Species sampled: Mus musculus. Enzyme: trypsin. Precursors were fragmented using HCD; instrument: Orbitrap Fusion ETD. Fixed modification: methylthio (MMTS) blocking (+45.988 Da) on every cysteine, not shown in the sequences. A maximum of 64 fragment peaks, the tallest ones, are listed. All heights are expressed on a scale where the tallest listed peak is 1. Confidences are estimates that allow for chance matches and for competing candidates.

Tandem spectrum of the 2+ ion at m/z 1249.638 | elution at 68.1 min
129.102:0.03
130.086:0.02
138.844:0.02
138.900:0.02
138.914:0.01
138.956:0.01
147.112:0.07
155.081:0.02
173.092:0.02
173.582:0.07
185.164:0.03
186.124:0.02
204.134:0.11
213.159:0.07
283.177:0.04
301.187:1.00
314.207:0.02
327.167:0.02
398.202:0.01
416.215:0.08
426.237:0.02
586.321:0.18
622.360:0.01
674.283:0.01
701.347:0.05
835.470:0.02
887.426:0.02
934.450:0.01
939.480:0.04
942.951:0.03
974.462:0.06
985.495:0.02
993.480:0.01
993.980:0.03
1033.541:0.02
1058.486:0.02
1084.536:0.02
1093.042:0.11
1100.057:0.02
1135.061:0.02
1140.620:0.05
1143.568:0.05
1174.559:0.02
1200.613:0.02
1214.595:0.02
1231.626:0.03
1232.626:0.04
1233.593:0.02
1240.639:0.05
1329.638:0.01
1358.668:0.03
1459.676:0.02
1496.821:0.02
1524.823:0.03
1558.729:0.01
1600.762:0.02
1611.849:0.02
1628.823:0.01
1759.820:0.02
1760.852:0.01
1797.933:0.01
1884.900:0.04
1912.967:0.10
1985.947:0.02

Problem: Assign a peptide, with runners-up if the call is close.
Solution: VLTPTQVMNRPSSISWDGLDPGK
Match probability: 99%
Other candidates: none

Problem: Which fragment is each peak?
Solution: y3+ at 301.187; y6+ at 586.321; y20++ at 1093.042; y2+ at 204.134; b17+ at 1912.967; y4+ at 416.215; b2+ at 213.159; y1+ at 147.112; y9+ at 974.462; p-H2O++ at 1240.639; y7+ at 701.347; b10+ at 1140.620; y21++ at 1143.568; y3-H2O+ at 283.177; y1-H2O+ at 129.102; y13+ at 1358.668; a2+ at 185.164; b14+ at 1524.823; y18++ at 993.980; y20-NH3++ at 1084.536; y21-NH3++ at 1135.061; b3+ at 314.207; internal PTQV at 426.237; internal PTQ at 327.167; internal PG at 155.081; y8+ at 887.426; b15+ at 1611.849; a14+ at 1496.821; y2-H2O+ at 186.124; y11+ at 1174.559; y1-NH3+ at 130.086; b19-NH3++ at 1033.541; y16+ at 1759.820; b18++ at 985.495; y4-H2O+ at 398.202; y15+ at 1628.823; b16+ at 1797.933; b6-H2O+ at 622.360